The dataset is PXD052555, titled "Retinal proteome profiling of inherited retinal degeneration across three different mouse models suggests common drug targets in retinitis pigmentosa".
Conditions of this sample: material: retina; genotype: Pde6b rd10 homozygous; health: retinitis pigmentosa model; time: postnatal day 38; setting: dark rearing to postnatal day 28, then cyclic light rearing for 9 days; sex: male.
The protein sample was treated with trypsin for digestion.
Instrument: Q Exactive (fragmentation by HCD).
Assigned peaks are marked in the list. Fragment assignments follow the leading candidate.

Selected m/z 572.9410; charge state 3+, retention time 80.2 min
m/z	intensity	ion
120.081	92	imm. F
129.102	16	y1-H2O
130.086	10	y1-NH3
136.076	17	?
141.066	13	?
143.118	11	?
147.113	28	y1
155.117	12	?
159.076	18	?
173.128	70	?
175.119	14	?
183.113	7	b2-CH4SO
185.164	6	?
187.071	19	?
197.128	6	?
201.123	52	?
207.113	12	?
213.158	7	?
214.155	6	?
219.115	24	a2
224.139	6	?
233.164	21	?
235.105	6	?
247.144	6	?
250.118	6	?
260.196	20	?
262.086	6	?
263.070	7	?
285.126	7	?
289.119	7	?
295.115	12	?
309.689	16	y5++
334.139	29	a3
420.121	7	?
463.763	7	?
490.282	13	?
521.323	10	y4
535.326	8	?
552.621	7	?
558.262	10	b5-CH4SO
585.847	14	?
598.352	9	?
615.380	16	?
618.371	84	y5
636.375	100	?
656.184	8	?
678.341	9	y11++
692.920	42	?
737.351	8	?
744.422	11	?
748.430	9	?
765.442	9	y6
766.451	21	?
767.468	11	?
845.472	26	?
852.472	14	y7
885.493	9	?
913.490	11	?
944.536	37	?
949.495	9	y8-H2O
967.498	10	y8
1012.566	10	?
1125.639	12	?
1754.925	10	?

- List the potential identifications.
  M[Oxidation]VDM[Oxidation]LQDSFPARFK
Probability: 0.99
Probably mixed in: TVVTEAGNLLK/2 at m/z 572.83, with b2 201.123, y2 260.196, y6 615.380, y7 744.422, y8 845.472, y9 944.536